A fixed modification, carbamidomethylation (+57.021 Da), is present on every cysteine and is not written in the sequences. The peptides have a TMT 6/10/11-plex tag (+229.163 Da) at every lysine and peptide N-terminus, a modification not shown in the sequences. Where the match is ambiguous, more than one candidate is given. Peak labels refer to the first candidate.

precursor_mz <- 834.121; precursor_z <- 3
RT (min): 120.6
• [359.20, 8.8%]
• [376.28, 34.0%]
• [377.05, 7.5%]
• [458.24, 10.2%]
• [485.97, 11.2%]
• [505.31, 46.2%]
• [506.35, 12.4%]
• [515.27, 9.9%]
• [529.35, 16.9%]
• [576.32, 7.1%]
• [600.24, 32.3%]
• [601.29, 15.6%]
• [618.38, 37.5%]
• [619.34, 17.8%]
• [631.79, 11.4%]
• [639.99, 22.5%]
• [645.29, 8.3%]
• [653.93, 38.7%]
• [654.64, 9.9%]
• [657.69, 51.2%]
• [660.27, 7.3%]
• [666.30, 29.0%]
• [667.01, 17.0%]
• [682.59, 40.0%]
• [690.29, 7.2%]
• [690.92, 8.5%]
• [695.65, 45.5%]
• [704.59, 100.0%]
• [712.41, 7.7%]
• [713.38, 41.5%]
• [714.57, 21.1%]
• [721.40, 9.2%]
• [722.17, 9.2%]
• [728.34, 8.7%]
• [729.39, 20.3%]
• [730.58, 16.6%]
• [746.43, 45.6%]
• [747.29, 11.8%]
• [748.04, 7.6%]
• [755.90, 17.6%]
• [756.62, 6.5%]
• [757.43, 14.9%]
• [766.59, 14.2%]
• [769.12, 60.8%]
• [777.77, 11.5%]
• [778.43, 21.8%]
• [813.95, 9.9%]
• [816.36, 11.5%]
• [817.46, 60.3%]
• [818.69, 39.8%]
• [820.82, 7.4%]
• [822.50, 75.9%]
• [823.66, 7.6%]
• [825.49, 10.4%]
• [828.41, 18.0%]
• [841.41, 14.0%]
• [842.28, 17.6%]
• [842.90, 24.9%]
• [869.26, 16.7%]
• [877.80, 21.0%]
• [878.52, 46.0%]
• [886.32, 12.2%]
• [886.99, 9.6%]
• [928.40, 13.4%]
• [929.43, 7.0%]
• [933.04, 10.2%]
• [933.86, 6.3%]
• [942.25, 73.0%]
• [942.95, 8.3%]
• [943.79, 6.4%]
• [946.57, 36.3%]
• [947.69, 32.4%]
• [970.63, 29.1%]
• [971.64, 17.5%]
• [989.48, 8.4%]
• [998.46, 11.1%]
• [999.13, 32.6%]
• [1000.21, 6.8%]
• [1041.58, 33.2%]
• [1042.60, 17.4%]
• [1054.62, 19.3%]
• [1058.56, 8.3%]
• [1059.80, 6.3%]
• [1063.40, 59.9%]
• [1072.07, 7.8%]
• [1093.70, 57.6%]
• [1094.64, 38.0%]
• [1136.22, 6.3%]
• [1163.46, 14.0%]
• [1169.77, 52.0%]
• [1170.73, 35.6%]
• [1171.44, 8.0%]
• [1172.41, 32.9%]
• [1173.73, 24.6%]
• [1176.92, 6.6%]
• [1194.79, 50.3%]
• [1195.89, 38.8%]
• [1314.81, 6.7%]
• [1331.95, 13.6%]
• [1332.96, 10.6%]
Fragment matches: 359.20 [b1] | 376.28 [y1] | 458.24 [b2] | 505.31 [y2] | 506.35 [y2 M+1] | 529.35 [b3] | 576.32 [b9-H2O++] | 600.24 [b4] | 601.29 [b4 M+1] | 618.38 [y3] | 619.34 [y3 M+1] | 653.93 [b10++] | 666.30 [y9++] | 704.59 [b11++] | 713.38 [b5] | 714.57 [b5 M+1] | 729.39 [y4-NH3] | 746.43 [y4] | 747.29 [y4 M+1] | 817.46 [y5] | 828.41 [p-H2O+++] | 841.41 [b6] | 842.90 [b13++] | 933.04 [b15-H2O++] | 942.25 [b15++] | 946.57 [y6] | 970.63 [b7] | 971.64 [b7 M+1] | 989.48 [b16-H2O++] | 998.46 [b16++] | 1041.58 [b8] | 1042.60 [b8 M+1] | 1063.40 [b17++] | 1072.07 [y17++] | 1093.70 [y7] | 1094.64 [y7 M+1] | 1169.77 [b9] | 1170.73 [b9 M+1] | 1194.79 [y8] | 1195.89 [y8 M+1]
Likeliest peptide: EVAALQEAQHTFEAQLEK
Estimated probability: 0.99
PTMs: only the fixed ones; Calculated monoisotopic mass: 2499.3375 Da; Explained intensity: 55%; Bond coverage: 17 of 17; From protein: Uncharacterized protein (PAPYR_6897, A0ABQ8UGV2); Location: 1962-1979; Protein's organism: Paratrimastix pyriformis; Neutral mass: 2499.341 Da

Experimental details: The sample material stems from Paratrimastix pyriformis. Experimental condition: material: cells; tmt channels: differential centrifugation subcellular fractions (LOPIT). The digestion used trypsin. The instrument was Orbitrap Fusion, and the fragmentation method was CID. Expect fragment mass errors of up to 0.5 m/z.